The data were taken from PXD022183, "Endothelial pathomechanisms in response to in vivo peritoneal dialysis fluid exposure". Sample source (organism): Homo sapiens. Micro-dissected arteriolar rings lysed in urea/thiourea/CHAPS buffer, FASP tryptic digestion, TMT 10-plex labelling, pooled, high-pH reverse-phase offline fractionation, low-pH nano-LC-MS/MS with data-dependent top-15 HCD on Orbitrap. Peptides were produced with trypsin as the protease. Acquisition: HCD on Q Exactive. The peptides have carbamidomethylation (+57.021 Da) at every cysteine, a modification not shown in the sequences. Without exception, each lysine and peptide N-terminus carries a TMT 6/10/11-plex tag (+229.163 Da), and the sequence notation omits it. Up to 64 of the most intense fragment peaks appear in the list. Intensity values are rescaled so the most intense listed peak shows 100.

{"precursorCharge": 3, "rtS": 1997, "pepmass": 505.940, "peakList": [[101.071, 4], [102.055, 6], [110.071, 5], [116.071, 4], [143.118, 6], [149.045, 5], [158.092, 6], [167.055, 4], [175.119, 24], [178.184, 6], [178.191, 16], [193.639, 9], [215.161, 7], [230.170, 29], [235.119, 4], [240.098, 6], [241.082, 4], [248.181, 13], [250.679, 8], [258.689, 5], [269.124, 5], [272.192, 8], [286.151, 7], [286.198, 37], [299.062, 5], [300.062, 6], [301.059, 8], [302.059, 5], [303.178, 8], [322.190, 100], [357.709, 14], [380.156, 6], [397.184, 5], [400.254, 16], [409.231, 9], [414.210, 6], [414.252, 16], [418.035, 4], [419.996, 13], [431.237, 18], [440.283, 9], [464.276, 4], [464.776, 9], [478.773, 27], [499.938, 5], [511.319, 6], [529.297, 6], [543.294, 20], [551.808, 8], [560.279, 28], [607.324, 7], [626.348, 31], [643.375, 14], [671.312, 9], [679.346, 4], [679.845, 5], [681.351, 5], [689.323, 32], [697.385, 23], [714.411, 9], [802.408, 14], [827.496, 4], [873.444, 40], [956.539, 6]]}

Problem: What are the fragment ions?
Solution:
ion	m/z
y(1) +R	175.119
y(2) +Q	303.178
y(3) +Q	431.237
y(4) +E	560.279
y(5) +E	689.323
y(6) +L	802.408
y(7) +A	873.444
b(1)++ +R	193.639
b(4) +AAD	643.375
b(4)++	322.190
b(5) +A	714.411
b(5)++	357.709
b(6) +L	827.496
b(6)++	414.252
b(7) +E	956.539
b(7)++	478.773
b(8)++ +E	543.294
b(9)++ +Q	607.324
y(1)-NH3	158.092
y(2)-NH3	286.151
y(3)-NH3	414.210
y(5)-H2O	671.312
b(2)-NH3	440.283
b(3)-NH3	511.319
b(4)-NH3	626.348
b(5)-NH3	697.385
parent-H2O+++	499.938
imm(Q)	101.071
imm(E)	102.055
intact tag	230.170

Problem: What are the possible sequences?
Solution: RAADALEEQQR
Reliability: 0.99

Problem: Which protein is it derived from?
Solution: Nuclear mitotic apparatus protein 1 (NUMA1, Q14980), residues 724 to 734.